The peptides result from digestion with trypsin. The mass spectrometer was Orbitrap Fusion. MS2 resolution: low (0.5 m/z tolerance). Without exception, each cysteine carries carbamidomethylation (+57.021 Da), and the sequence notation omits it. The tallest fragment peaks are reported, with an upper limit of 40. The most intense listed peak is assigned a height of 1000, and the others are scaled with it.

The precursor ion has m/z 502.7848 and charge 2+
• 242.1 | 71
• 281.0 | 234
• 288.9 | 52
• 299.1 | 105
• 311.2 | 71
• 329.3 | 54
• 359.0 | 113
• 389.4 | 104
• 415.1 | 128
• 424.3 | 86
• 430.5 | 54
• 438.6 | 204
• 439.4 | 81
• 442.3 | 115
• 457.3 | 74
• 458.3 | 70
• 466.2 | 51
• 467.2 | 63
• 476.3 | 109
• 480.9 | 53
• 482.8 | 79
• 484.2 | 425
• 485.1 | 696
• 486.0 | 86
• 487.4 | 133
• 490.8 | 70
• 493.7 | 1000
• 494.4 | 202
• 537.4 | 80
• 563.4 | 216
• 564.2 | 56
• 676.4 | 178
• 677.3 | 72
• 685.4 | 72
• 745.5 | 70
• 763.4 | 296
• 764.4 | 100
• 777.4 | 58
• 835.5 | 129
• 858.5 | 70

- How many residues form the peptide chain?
  10 amino acid residues.

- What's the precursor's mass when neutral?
  Subtract 1.00728 from the m/z and multiply the result by 2: 1003.555 Da.

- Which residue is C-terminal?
  Lysine, written K.

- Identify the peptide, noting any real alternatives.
  AGLSLSSIEK
How sure: 99%

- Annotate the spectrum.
  parent-18(2+)	493.7
y7	763.4
y5	563.4
y6	676.4
b5	442.3
y4	476.3
y3	389.4
y7 13C	764.4
b5-18	424.3
y6 13C	677.3
b4-18	311.2
b3	242.1
y7-18	745.5
b9	858.5
y5 13C	564.2
b4	329.3